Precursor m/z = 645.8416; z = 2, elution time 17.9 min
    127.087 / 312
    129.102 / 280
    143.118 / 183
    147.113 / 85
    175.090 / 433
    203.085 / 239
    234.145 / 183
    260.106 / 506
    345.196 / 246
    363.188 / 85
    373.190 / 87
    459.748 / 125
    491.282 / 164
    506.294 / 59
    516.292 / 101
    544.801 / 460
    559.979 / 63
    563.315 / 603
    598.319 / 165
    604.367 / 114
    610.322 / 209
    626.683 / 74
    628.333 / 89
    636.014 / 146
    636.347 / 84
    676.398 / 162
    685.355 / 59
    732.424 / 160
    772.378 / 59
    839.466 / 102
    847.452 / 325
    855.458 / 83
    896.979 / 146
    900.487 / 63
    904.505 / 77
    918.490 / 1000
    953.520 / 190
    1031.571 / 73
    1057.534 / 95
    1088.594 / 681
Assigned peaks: 147.113 y1 +K | 234.145 y2 +S | 363.188 y3 +E | 491.282 y4 +K | 604.367 y5 +L | 732.424 y6 +Q | 847.452 y7 +D | 918.490 y8 +A | 459.748 y8++ | 1031.571 y9 +I | 516.292 y9++ | 1088.594 y10 +G | 544.801 y10++ | 610.322 y11++ +M | 203.085 b2 +AM | 260.106 b3 +G | 373.190 b4 +I | 1057.534 b10 | 129.102 y1-H2O | 175.090 a2 | 345.196 a4
Possible peptides:
* AMGIADQLKESK (99%)
Modified residues: none
Formula: C54H95N15O19S
Share of listed intensity explained: 68%
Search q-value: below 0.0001
Organism: Akkermansia muciniphila

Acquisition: Organism: Akkermansia muciniphila ATCC BAA-835. Proteins were proteolysed with trypsin. Fragmentation by HCD; spectra measured on Orbitrap Exploris 480.